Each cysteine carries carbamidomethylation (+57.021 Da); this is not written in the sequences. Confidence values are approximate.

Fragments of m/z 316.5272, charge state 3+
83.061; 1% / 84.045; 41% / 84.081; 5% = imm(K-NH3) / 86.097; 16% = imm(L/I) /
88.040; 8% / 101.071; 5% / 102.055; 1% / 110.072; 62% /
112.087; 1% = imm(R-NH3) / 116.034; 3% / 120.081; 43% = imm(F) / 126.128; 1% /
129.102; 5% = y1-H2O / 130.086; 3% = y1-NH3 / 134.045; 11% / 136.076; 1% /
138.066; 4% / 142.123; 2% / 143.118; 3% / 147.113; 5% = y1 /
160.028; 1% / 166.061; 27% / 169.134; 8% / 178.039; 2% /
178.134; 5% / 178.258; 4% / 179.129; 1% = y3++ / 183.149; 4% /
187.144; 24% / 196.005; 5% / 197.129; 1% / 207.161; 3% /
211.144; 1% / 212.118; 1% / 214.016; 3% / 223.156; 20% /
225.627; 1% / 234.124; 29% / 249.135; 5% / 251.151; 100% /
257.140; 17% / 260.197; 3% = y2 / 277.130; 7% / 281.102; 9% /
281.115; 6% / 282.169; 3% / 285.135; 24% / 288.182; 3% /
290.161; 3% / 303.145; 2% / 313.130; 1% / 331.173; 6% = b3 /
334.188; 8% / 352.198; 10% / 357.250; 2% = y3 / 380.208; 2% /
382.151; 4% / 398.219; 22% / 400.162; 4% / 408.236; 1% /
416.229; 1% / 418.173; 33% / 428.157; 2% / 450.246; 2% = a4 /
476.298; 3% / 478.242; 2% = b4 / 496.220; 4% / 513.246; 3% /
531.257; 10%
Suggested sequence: SSRFIPLK
Conf.: 85%
Modified residues: none | Molecular formula: C44H74N12O11 | Monoisotopic mass: 946.5600 Da | Matched intensity: 14% | Bond coverage: 5 of 7 | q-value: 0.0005 | Protein match: Small ribosomal subunit protein uS19 (RPS15, P62841) | Residues: 138-145 | Organism: Homo sapiens | Order not fixed by the main ion series: S1-R3

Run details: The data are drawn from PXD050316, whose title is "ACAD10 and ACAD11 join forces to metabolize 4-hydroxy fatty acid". Biological source: Homo sapiens. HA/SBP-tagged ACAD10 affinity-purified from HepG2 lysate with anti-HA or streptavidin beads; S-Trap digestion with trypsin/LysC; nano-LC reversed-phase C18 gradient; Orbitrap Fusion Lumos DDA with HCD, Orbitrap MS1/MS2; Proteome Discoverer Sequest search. Note that the data were acquired on Orbitrap Fusion Lumos with HCD fragmentation.